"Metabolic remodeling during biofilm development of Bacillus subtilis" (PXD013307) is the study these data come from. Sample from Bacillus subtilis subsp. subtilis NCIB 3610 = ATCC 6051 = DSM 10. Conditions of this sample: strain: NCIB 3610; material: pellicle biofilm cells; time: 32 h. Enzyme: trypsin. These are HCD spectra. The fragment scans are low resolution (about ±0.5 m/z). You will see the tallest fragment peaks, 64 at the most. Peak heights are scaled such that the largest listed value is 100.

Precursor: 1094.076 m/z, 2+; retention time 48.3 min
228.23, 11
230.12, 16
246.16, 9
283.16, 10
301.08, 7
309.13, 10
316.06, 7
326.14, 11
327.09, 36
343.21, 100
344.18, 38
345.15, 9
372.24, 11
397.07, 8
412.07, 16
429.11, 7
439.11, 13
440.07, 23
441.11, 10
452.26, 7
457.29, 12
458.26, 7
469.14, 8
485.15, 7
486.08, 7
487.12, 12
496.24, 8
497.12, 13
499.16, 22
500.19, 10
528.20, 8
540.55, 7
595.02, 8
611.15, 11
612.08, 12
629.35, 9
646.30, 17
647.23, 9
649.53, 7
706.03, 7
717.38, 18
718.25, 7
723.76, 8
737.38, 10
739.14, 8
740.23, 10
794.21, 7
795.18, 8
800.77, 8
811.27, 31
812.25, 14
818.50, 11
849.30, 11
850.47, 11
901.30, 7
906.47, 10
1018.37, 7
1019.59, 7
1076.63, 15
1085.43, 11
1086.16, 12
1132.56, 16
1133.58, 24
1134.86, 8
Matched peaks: y2 246.16, y3 343.21, y5 499.16, y6 646.30, y7 717.38, y8 818.50, y12 1132.56, b2 230.12, b4 457.29, y2-H2O 228.23, b3-NH3 327.09, b4-H2O 439.11, b5-H2O 496.24, b5-NH3 497.12, b6-H2O 611.15, b7-NH3 740.23, b8-NH3 811.27, a3 316.06, a4 429.11, b3-H2O or y3-NH3 326.14, b6 or y6-NH3 629.35, y5 iso1 500.19, y6 iso1 647.23, y7 iso1 718.25, b8-NH3 iso1 812.25
Best candidate: QTNLGDQAVQGGLSTAFGVPVK
Match confidence: 0.99
Lower-ranked matches: nothing close
PTMs: none; Formula: C95H155N27O32; Calculated monoisotopic mass: 2186.1331 Da; Share of listed intensity explained: 51%; Bond coverage: 9 of 21; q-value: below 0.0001; Observed mass: 2186.137 Da